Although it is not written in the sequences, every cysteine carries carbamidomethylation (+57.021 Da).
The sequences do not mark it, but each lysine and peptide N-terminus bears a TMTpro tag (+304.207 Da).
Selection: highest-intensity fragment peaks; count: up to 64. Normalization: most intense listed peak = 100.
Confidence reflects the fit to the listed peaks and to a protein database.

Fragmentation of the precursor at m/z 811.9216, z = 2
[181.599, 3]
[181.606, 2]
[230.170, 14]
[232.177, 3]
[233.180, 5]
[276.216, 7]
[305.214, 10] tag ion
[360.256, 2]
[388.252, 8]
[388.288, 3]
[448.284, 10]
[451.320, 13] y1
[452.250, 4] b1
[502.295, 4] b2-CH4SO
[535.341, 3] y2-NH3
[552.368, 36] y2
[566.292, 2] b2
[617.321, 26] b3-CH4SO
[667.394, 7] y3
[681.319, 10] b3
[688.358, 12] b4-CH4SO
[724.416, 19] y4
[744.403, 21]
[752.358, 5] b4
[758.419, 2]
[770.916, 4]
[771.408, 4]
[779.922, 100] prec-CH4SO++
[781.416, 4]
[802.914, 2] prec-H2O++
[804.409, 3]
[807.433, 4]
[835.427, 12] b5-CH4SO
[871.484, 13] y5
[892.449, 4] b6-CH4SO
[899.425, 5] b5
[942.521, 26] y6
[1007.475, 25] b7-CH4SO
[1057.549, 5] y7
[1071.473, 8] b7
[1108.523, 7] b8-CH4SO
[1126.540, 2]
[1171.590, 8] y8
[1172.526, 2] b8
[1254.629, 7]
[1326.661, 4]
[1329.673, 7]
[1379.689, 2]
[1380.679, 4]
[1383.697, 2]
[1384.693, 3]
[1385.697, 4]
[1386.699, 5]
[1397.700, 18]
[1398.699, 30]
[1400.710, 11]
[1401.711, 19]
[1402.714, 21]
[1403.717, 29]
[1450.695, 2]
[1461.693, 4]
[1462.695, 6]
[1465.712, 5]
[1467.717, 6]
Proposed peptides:
#1 M(+15.99)NDAFGDTK | 99%
PTMs: oxidation on M1; Formula: C57[13C]14H113N13[15N]4O23S; Theoretical neutral mass: 1621.8267 Da; Error: +1.2 ppm; Share of listed intensity explained: 56%; Bond coverage: 8 of 8; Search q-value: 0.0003; Taxon: Mus musculus; Observed mass: 1621.829 Da

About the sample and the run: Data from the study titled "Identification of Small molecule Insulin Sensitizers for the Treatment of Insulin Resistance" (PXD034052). The origin of the sample is Mus musculus. The peptides result from digestion with trypsin. How were the spectra acquired? On Orbitrap Eclipse, using HCD.